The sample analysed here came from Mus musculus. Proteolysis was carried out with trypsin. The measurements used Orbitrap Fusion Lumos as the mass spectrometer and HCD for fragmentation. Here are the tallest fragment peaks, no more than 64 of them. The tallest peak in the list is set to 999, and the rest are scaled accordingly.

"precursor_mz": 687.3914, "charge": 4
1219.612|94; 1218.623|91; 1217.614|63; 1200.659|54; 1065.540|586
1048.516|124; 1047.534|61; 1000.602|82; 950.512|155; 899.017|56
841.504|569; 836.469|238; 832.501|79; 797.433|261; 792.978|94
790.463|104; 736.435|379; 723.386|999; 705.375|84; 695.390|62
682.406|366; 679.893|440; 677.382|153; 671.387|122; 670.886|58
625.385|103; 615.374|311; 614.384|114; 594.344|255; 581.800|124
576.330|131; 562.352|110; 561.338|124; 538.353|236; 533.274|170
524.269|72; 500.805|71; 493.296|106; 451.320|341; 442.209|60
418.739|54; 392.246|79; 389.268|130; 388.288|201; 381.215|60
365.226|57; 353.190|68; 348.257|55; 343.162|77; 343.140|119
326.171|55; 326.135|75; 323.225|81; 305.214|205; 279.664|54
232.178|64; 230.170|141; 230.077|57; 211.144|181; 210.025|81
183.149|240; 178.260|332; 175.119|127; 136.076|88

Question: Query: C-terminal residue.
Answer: Lysine (K)

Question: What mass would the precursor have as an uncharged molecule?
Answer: The expression (m/z − 1.00728) × 4 evaluates to 2745.536 Da.

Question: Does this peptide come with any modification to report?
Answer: Yes, the following: a TMTpro tag on the N-terminus, a TMTpro tag on K12, deamidation on N13 and a TMTpro tag on K17.

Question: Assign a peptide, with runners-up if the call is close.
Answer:
- (tmtpro)-STTELNDPLIEK(tmtpro)N(deam)GSSK(tmtpro) (confidence 0.99)

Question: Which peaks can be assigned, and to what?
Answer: {"y1": 451.32, "y2": 538.35, "y3": 625.39, "y4": 682.41, "y5": 797.43, "y6++": 615.37, "y7++": 679.89, "y8++": 736.44, "y9++": 792.98, "y10++": 841.50, "y10+++": 561.34, "y11++": 899.02, "b1": 392.25, "b2": 493.30, "b3": 594.34, "b4": 723.39, "b5": 836.47, "b6": 950.51, "b7": 1065.54, "y7-H2O++": 670.89, "y10-H2O++": 832.50, "b3-H2O": 576.33, "b4-H2O": 705.38, "b7-H2O": 1047.53, "b7-NH3": 1048.52, "a4": 695.39, "internal-PL-CO": 183.15, "internal-PL": 211.14, "internal-ND": 230.08, "internal-DPL": 326.17, "internal-LND": 343.16, "internal-EK(tmtpro)": 562.35, "internal-EK(tmtpro)N(deam)": 677.38, "internal-IEK(tmtpro)N(deam)": 790.46, "internal-PLIEK(tmtpro)N(deam)": 1000.60, "tag ion": 305.21}